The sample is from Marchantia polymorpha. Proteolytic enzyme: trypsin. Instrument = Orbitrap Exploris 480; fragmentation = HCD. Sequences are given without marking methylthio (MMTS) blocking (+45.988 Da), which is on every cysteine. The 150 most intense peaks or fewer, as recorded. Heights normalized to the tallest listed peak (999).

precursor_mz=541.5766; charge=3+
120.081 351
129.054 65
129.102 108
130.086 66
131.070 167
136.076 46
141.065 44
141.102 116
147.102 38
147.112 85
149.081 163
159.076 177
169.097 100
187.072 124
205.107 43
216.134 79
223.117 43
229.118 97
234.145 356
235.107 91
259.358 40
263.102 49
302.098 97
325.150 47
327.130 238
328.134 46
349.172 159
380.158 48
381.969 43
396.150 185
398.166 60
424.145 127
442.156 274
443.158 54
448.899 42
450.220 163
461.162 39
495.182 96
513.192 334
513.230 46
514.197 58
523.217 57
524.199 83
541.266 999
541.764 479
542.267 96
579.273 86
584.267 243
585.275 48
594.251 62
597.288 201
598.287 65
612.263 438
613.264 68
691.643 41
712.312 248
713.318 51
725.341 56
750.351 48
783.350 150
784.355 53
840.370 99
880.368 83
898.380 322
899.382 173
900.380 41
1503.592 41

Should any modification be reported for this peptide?
Negative.

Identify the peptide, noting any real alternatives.
#1 APGGDDVIDADFTDSK (prob. 0.99)

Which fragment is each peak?
120.081 is F immonium, 129.102 is y1-H2O, 130.086 is y1-NH3, 141.102 is a2, 147.112 is y1, 159.076 is int. DA-CO, 169.097 is b2, 187.072 is int. DA, 216.134 is y2-H2O, 229.118 is int. ID, 234.145 is y2, 235.107 is int. DF-CO, 263.102 is int. DF, 302.098 is int. DAD, 327.130 is int. PGGD, 328.134 is int. PGGD iso1, 349.172 is y3, 380.158 is b5-H2O, 398.166 is b5, 442.156 is int. PGGDD, 443.158 is int. PGGDD iso1, 450.220 is y4, 495.182 is b6-H2O, 513.192 is b6, 514.197 is b6 iso1, 579.273 is y5-H2O, 584.267 is a7, 585.275 is a7 iso1, 594.251 is b7-H2O, 597.288 is y5, 598.287 is y5 iso1, 612.263 is b7, 613.264 is b7 iso1, 712.312 is y6, 713.318 is y6 iso1, 725.341 is b8, 783.350 is y7, 784.355 is y7 iso1, 840.370 is b9, 880.368 is y8-H2O, 898.380 is y8, 899.382 is y8 iso1, 900.380 is y8 iso2